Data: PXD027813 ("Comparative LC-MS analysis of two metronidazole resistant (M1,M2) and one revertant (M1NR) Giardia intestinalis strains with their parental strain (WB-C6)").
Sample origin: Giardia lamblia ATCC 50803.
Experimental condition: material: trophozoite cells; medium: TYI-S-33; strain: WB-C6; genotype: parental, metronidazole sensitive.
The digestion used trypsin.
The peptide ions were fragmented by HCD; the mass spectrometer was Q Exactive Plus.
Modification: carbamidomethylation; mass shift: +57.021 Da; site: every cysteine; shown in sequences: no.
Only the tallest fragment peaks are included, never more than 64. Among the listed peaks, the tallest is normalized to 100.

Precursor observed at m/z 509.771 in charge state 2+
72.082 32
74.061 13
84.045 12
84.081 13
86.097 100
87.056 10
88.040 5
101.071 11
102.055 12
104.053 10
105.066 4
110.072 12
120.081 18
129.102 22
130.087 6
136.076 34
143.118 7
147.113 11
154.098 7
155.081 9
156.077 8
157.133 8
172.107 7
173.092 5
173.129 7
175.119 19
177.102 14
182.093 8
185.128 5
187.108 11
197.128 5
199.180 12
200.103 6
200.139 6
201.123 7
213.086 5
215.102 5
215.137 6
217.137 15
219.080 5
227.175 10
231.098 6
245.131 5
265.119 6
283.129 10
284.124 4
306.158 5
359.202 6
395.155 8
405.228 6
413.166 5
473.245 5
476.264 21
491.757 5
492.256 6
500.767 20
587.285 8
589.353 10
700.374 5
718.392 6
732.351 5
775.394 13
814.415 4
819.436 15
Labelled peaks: 175.119 -> y1 +R, 306.158 -> y2 +M, 405.228 -> y3 +V, 476.264 -> y4 +A, 589.353 -> y5 +I, 718.392 -> y6 +E, 819.436 -> y7 +T, 200.103 -> b2 +QA, 700.374 -> y6-H2O, 182.093 -> b2-H2O, 284.124 -> b3-NH3, 413.166 -> b4-NH3, 101.071 -> a1, 172.107 -> a2, 500.767 -> precursor-H2O^2+, 155.081 -> int(AT-H2O), 157.133 -> int(IA-CO), 173.092 -> int(AT), 185.128 -> int(IA), 213.086 -> int(TE-H2O), 231.098 -> int(TE), 72.082 -> immonium V, 74.061 -> immonium T, 84.045 -> immonium E-H2O, 86.097 -> immonium L/I, 102.055 -> immonium E, 104.053 -> immonium M
Putative IDs:
1. QATEIAVMR, 0.99
Mods: none
Formula: C42H75N13O14S
Monoisotopic mass: 1017.5277 Da
From protein: Flagella associated protein (GL50803_0041512, A0A644FDU4)
Location: 299-307
Protein's organism: Giardia intestinalis
Stretches of unproven order: Q1-A2